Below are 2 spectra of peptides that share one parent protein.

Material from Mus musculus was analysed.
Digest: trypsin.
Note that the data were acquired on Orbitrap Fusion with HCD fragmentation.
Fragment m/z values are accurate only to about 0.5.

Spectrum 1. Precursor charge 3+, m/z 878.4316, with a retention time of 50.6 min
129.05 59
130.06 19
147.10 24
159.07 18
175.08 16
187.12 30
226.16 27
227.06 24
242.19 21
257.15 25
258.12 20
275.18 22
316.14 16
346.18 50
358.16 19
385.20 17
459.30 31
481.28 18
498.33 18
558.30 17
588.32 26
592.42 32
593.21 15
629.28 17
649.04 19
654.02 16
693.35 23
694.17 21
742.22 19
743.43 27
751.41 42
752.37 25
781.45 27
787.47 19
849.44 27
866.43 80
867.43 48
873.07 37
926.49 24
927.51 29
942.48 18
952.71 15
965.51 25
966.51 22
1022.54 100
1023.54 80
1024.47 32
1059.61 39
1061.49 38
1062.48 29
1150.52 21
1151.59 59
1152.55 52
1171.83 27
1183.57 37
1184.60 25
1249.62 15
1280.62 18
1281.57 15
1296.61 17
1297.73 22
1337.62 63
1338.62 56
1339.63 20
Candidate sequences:
#1 LKQQPEMAEAGLGEEGVDYELAQK (confidence 0.99)
Peak assignments:
129.05 59 y1-H2O
130.06 19 none
147.10 24 y1
159.07 18 none
175.08 16 none
187.12 30 none
226.16 27 none
227.06 24 none
242.19 21 b2
257.15 25 y2-H2O
258.12 20 none
275.18 22 y2
316.14 16 none
346.18 50 y3
358.16 19 none
385.20 17 none
459.30 31 y4
481.28 18 b4-NH3
498.33 18 b4
558.30 17 none
588.32 26 y5
592.42 32 b11²⁺
593.21 15 none
629.28 17 none
649.04 19 b12²⁺
654.02 16 none
693.35 23 none
694.17 21 none
742.22 19 b14²⁺
743.43 27 none
751.41 42 y6
752.37 25 y6 13C
781.45 27 none
787.47 19 none
849.44 27 y7-NH3
866.43 80 y7
867.43 48 y7 13C
873.07 37 none
926.49 24 b8
927.51 29 none
942.48 18 none
952.71 15 none
965.51 25 y8
966.51 22 none
1022.54 100 y9
1023.54 80 none
1024.47 32 none
1059.61 39 y20-H2O²⁺
1061.49 38 none
1062.48 29 none
1150.52 21 none
1151.59 59 y10
1152.55 52 y10 13C
1171.83 27 none
1183.57 37 b11
1184.60 25 b11 13C
1249.62 15 none
1280.62 18 y11
1281.57 15 y11 13C
1296.61 17 b12
1297.73 22 none
1337.62 63 y12
1338.62 56 y12 13C
1339.63 20 none

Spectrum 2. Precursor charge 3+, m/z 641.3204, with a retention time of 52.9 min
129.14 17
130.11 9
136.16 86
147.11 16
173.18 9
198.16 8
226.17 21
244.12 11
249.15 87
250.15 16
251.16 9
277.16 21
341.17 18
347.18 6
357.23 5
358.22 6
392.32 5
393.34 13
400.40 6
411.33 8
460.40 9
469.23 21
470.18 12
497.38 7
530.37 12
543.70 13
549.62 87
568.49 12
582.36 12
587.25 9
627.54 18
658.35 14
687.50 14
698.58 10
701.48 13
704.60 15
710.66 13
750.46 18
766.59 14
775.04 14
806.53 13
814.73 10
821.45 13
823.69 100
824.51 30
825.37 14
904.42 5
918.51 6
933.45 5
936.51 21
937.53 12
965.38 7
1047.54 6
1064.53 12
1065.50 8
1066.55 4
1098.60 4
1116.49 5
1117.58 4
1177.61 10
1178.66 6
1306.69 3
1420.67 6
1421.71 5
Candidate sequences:
#1 YLPQDQLQDYQHFVK (confidence 0.99)
Peak assignments:
129.14 17 y1-H2O
130.11 9 none
136.16 86 Imm-Y
147.11 16 y1
173.18 9 none
198.16 8 none
226.17 21 none
244.12 11 none
249.15 87 a2
250.15 16 none
251.16 9 none
277.16 21 b2
341.17 18 none
347.18 6 none
357.23 5 b3-NH3
358.22 6 none
392.32 5 none
393.34 13 y3
400.40 6 none
411.33 8 y6²⁺
460.40 9 none
469.23 21 y7²⁺
470.18 12 none
497.38 7 none
530.37 12 y4
543.70 13 none
549.62 87 y13³⁺
568.49 12 none
582.36 12 none
587.25 9 y14³⁺
627.54 18 none
658.35 14 y5
687.50 14 none
698.58 10 none
701.48 13 none
704.60 15 none
710.66 13 y11²⁺
750.46 18 none
766.59 14 none
775.04 14 y12²⁺
806.53 13 none
814.73 10 none
821.45 13 y6
823.69 100 y13²⁺
824.51 30 none
825.37 14 none
904.42 5 none
918.51 6 y7-H2O
933.45 5 none
936.51 21 y7
937.53 12 y7 13C
965.38 7 none
1047.54 6 y8-NH3
1064.53 12 y8
1065.50 8 y8 13C
1066.55 4 none
1098.60 4 none
1116.49 5 none
1117.58 4 none
1177.61 10 y9
1178.66 6 y9 13C
1306.69 3 none
1420.67 6 y11
1421.71 5 y11 13C

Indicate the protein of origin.
Protein Shroom4 (Shroom4, Q1W617).

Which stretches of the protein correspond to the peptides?
LKQQPEMAEAGLGEEGVDYELAQK (1272-1295), YLPQDQLQDYQHFVK (1424-1438).

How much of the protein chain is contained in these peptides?
3% (39 of 1475 residues).